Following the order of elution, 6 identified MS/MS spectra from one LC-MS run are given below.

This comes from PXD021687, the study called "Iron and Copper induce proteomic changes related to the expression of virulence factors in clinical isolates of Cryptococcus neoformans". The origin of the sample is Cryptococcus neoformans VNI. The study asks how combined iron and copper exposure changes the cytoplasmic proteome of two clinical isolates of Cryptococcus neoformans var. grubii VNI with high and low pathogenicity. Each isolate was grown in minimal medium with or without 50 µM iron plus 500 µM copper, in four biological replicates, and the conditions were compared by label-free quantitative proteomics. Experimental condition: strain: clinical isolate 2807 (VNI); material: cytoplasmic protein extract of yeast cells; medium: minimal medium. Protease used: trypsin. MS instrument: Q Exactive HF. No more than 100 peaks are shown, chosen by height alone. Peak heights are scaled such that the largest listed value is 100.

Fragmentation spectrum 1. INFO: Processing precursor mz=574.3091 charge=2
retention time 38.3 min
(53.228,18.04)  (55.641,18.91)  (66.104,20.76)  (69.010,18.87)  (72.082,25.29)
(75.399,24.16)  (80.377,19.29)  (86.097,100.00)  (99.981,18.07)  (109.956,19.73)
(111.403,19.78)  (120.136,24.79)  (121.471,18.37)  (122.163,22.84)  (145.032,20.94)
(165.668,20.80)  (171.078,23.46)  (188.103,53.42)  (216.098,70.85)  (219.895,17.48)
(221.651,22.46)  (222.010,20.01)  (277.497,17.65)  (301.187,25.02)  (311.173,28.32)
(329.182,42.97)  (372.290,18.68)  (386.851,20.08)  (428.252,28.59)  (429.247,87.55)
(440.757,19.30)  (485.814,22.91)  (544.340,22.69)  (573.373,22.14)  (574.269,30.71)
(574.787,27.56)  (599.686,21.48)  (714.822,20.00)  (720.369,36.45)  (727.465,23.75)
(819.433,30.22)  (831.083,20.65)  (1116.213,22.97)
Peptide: NTLVYQPQGK (probable)
Explained peaks:
- 429.247: y4
- 720.369: y6 +YQ
- 819.433: y7 +V
- 216.098: b2 +NT
- 329.182: b3 +L
- 428.252: b4 +V
- 311.173: b3-H2O
- 188.103: a2
- 301.187: a3
- 72.082: immonium V
- 86.097: immonium L/I

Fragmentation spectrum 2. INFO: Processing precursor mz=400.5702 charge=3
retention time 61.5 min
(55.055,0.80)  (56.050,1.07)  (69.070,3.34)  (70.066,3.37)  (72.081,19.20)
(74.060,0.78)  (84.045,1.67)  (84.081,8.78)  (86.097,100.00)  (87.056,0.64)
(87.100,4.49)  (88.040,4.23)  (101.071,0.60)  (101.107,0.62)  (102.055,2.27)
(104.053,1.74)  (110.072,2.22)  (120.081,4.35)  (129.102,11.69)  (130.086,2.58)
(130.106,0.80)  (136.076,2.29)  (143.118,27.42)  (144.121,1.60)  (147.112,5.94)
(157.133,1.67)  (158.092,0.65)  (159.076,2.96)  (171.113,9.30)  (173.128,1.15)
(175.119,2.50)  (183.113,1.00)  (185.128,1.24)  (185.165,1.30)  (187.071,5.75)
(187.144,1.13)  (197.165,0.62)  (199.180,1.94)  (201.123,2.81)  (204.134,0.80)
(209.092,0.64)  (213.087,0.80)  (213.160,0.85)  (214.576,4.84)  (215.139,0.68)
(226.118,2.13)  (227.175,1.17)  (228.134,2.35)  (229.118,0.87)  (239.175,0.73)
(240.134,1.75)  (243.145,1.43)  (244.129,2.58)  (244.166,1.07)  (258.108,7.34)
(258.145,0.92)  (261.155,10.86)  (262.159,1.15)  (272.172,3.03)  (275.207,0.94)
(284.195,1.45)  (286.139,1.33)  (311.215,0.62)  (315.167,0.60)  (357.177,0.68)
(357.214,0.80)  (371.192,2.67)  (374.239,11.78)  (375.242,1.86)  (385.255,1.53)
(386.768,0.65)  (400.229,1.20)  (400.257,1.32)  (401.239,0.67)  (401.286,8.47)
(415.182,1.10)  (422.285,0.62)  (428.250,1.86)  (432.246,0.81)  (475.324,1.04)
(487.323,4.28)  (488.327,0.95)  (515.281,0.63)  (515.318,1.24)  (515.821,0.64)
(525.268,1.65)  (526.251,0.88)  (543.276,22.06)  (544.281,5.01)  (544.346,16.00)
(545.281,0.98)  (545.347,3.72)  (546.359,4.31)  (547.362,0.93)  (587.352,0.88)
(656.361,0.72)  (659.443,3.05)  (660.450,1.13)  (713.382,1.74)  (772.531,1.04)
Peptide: KEGLDIGLINK (confident)
Explained peaks:
- 147.112: y1 +K
- 74.060: y1^2
- 261.155: y2 +N
- 374.239: y3 +I
- 487.323: y4 +L
- 244.166: y4^2
- 544.346: y5 +G
- 258.145: b2 +KE
- 315.167: b3 +G
- 428.250: b4 +L
- 543.276: b5 +D
- 656.361: b6 +I
- 713.382: b7 +G
- 129.102: y1-H2O
- 130.086: y1-NH3
- 243.145: y2-H2O
- 244.129: y2-NH3
- 357.214: y3-NH3
- 240.134: b2-H2O
- 525.268: b5-H2O
- 526.251: b5-NH3
- 101.107: a1
- 400.257: a4
- 515.281: a5
- 159.076: internal-EG-CO
- 187.071: internal-EG
- 199.180: internal-LI-CO
- 201.123: internal-LD-CO
- 227.175: internal-LI
- 228.134: internal-IN
- 229.118: internal-LD
- 284.195: internal-IGL
- 415.182: internal-EGLD
- 84.045: immonium E-H2O
- 84.081: immonium K-NH3
- 86.097: immonium L/I
- 87.056: immonium N
- 88.040: immonium D
- 102.055: immonium E
- 87.100: immonium L/I iso1
- 130.106: y1-H2O iso1
- 262.159: y2 iso1
- 375.242: y3 iso1
- 488.327: y4 iso1
- 544.281: b5 iso1
- 545.281: b5 iso2
- 545.347: y5 iso1
Likely also present: AVDAALIASIKK (3+), giving b2 171.113, y2 275.207, b3 286.139, b4 357.177, y4 475.324, y5 546.359, y6 659.443, y7 772.531

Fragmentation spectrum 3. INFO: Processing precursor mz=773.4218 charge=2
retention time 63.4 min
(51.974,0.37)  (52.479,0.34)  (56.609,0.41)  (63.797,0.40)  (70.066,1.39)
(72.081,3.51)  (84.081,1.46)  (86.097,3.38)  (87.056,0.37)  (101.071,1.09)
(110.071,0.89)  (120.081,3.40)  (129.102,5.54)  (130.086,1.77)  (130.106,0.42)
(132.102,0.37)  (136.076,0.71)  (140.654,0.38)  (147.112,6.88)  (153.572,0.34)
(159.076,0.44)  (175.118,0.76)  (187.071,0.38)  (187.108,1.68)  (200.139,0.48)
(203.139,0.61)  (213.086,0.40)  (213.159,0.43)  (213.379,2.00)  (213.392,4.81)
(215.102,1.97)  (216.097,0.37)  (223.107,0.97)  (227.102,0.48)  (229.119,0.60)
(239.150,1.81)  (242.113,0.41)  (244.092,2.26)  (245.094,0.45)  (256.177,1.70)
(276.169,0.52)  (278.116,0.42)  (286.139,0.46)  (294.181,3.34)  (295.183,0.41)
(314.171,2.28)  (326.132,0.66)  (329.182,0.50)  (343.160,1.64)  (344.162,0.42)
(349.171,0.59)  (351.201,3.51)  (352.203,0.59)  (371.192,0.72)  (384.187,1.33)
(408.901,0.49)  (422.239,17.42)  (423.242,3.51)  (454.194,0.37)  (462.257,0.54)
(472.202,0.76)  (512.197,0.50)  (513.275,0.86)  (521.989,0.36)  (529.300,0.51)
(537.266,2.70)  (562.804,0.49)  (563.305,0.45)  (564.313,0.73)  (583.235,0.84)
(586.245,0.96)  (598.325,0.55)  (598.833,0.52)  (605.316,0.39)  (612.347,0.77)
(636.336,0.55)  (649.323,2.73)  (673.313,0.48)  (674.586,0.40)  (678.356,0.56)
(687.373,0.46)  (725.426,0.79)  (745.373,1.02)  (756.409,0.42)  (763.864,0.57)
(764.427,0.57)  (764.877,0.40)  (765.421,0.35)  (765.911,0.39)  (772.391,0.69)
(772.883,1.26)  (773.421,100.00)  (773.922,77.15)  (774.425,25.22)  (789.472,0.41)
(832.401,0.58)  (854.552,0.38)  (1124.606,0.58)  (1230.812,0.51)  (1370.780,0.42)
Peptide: VRQEVINAVDAGFK (confident)
Explained peaks:
- 147.112: y1 +K
- 294.181: y2 +F
- 351.201: y3 +G
- 422.239: y4 +A
- 537.266: y5 +D
- 636.336: y6 +V
- 256.177: b2 +VR
- 513.275: b4 +QE
- 612.347: b5 +V
- 725.426: b6 +I
- 1124.606: b10
- 562.804: b10^2
- 598.325: b11^2 +A
- 129.102: y1-H2O
- 130.086: y1-NH3
- 276.169: y2-H2O
- 239.150: b2-NH3
- 764.427: precursor-H2O^2
- 773.421: precursor^2
- 159.076: internal-DA-CO
- 187.071: internal-DA
- 187.108: internal-VD-CO
- 213.159: internal-VI
- 215.102: internal-VD
- 229.119: internal-EV
- 244.092: internal-DAG
- 286.139: internal-AVD
- 343.160: internal-VDAG
- 72.081: immonium V
- 84.081: immonium K-NH3
- 86.097: immonium L/I
- 87.056: immonium N
- 101.071: immonium Q
- 120.081: immonium F
- 130.106: y1-H2O iso1
- 245.094: internal-DAG iso1
- 295.183: y2 iso1
- 344.162: internal-VDAG iso1
- 352.203: y3 iso1
- 423.242: y4 iso1
- 563.305: b10^2 iso1
- 773.922: precursor^2 iso1
- 774.425: precursor^2 iso2

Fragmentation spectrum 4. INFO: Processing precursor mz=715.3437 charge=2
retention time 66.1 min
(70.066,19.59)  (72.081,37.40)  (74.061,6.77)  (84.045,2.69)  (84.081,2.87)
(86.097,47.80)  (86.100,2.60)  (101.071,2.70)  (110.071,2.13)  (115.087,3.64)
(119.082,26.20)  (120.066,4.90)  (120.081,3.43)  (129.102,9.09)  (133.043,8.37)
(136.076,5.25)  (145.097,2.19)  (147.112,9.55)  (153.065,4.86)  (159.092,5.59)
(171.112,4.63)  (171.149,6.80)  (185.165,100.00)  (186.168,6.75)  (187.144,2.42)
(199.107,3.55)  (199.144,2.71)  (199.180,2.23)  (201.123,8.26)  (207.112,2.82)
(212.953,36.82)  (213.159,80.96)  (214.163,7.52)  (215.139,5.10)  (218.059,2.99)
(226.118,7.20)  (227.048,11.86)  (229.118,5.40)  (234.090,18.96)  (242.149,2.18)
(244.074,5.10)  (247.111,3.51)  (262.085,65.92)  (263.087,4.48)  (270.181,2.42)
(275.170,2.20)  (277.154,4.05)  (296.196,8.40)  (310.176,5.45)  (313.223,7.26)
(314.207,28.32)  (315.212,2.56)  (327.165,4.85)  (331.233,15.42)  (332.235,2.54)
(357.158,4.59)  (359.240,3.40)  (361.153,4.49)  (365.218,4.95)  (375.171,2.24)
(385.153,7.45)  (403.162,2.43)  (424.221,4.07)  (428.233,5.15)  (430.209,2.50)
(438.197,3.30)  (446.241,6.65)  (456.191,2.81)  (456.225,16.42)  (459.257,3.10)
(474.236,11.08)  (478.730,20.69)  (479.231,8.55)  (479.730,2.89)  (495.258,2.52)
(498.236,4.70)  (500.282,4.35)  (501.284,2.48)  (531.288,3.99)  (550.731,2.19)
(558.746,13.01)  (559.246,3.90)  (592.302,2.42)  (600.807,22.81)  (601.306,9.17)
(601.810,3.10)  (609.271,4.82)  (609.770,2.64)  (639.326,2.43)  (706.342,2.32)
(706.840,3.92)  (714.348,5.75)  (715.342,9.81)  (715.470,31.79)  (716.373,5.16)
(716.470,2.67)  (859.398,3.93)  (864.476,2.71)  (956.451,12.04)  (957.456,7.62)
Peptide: VITC(cam)PPTYGMYK (confident)
Explained peaks:
- 147.112: y1 +K
- 310.176: y2 +Y
- 498.236: y4 +GM
- 859.398: y7 +PTY
- 956.451: y8 +P
- 478.730: y8^2
- 558.746: y9^2 +C(cam)
- 609.271: y10^2 +T
- 213.159: b2 +VI
- 314.207: b3 +T
- 474.236: b4 +C(cam)
- 129.102: y1-H2O
- 296.196: b3-H2O
- 456.225: b4-H2O
- 185.165: a2
- 446.241: a4
- 706.342: precursor-H2O^2
- 715.342: precursor^2
- 171.112: internal-PT-CO
- 187.144: internal-IT-CO
- 199.107: internal-PT
- 215.139: internal-IT
- 234.090: internal-TC(cam)-CO
- 244.074: internal-TC(cam)-H2O
- 262.085: internal-TC(cam)
- 357.158: internal-ITC(cam)-H2O
- 375.171: internal-ITC(cam)
- 456.191: internal-TC(cam)PP
- 70.066: immonium P
- 72.081: immonium V
- 74.061: immonium T
- 84.081: immonium K-NH3
- 86.097: immonium L/I
- 133.043: immonium C(cam)
- 136.076: immonium Y
- 186.168: a2 iso1
- 214.163: b2 iso1
- 263.087: internal-TC(cam) iso1
- 315.212: b3 iso1
- 479.231: y8^2 iso1
- 479.730: y8^2 iso2
- 559.246: y9^2 iso1
- 609.770: y10^2 iso1
- 706.840: precursor-H2O^2 iso1
- 957.456: y8 iso1

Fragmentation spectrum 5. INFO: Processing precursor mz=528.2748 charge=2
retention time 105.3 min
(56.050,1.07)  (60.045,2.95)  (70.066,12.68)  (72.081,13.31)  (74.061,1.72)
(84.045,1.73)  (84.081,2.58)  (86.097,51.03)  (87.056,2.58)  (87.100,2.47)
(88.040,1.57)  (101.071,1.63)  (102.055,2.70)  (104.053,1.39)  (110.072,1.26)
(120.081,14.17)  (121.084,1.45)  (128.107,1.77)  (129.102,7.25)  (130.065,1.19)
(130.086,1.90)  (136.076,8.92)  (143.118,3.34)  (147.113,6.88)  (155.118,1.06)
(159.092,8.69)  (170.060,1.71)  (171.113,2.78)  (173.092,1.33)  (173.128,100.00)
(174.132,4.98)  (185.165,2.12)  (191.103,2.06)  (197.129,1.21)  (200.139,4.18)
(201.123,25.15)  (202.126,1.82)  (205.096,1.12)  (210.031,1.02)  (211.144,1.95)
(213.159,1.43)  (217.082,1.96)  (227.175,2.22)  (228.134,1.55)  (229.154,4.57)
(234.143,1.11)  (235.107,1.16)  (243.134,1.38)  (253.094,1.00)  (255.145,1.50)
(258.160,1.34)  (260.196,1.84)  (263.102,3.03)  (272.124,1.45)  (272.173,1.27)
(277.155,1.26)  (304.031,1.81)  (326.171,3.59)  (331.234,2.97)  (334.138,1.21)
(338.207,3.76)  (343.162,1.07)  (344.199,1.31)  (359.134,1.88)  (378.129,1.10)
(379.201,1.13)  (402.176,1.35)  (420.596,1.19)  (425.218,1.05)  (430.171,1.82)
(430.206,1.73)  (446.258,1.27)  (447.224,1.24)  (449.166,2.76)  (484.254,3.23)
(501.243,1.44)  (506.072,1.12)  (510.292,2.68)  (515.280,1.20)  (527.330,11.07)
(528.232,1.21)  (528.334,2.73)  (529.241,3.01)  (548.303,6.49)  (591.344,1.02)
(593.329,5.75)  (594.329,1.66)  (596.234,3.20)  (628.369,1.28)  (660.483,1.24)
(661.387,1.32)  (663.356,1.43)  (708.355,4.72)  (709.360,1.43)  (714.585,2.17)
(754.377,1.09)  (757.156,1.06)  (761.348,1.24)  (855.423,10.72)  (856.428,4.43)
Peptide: SIFDFDAIK (confident)
Explained peaks:
- 147.113: y1 +K
- 260.196: y2 +I
- 331.234: y3 +A
- 446.258: y4 +D
- 593.329: y5 +F
- 708.355: y6 +D
- 855.423: y7 +F
- 201.123: b2 +SI
- 129.102: y1-H2O
- 130.086: y1-NH3
- 60.045: a1
- 173.128: a2
- 235.107: internal-FD-CO
- 263.102: internal-FD
- 334.138: internal-FDA
- 378.129: internal-DFD
- 447.224: internal-FDAI
- 449.166: internal-DFDA
- 84.081: immonium K-NH3
- 86.097: immonium L/I
- 88.040: immonium D
- 120.081: immonium F
- 87.100: immonium L/I iso1
- 121.084: immonium F iso1
- 174.132: a2 iso1
- 202.126: b2 iso1
- 594.329: y5 iso1
- 709.360: y6 iso1
- 856.428: y7 iso1

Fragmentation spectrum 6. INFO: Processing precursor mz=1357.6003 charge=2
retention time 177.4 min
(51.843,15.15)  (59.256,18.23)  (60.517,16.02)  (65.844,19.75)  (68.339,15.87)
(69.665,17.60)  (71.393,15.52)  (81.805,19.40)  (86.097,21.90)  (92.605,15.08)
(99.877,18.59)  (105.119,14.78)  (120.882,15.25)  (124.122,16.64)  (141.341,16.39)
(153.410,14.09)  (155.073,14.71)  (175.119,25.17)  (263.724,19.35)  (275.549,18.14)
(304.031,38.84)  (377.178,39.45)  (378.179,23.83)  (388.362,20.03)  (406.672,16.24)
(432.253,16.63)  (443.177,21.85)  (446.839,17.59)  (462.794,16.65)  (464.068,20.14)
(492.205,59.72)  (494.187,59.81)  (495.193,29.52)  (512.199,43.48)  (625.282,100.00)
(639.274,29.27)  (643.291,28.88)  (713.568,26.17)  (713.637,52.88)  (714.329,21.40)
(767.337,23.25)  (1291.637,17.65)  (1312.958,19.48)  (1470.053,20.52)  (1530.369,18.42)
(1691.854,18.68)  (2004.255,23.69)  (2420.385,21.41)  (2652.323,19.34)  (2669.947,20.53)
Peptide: (ac)-SDPTSIAQQFTQFYYQQFDSDR (probable)
Explained peaks:
- 175.119: y1 +R
- 377.178: y3 +SD
- 492.205: y4 +D
- 639.274: y5 +F
- 767.337: y6 +Q
- 443.177: b4
- 643.291: b6 +SI
- 714.329: b7 +A
- 512.199: b5-H2O
- 625.282: b6-H2O
- 86.097: immonium L/I